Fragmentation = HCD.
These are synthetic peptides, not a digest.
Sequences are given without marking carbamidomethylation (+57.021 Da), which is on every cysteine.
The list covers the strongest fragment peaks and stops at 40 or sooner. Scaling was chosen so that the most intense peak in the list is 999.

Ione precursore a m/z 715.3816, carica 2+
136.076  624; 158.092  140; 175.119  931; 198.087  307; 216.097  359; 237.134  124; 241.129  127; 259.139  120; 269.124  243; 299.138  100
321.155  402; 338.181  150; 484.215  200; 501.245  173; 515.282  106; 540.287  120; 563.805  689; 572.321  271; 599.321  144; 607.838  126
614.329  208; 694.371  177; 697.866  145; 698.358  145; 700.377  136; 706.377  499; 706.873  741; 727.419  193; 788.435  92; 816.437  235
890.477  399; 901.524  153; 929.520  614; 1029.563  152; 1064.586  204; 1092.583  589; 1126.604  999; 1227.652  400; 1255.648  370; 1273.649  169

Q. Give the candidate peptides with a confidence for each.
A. AGSAPRYLLYYR [99%]

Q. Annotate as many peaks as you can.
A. y1 at 175.119 | y2 at 338.181 | y3 at 501.245 | y4 at 614.329 | y5 at 727.419 | y6 at 890.477 | y8^2 at 572.321 | y9^2 at 607.838 | b3 at 216.097 | b6 at 540.287 | b8 at 816.437 | b9 at 929.520 | b10 at 1092.583 | b11 at 1255.648 | y1-17 at 158.092 | y2-17 at 321.155 | y3-17 at 484.215 | y7-17^2 at 515.282 | y8-17 at 1126.604 | y8-17^2 at 563.805 | y9-17^2 at 599.321 | b3-18 at 198.087 | b4-18 at 269.124 | a9 at 901.524 | a10 at 1064.586 | a11 at 1227.652 | parent-18^2 at 706.377 | parent-17^2 at 706.873 | immonium Y at 136.076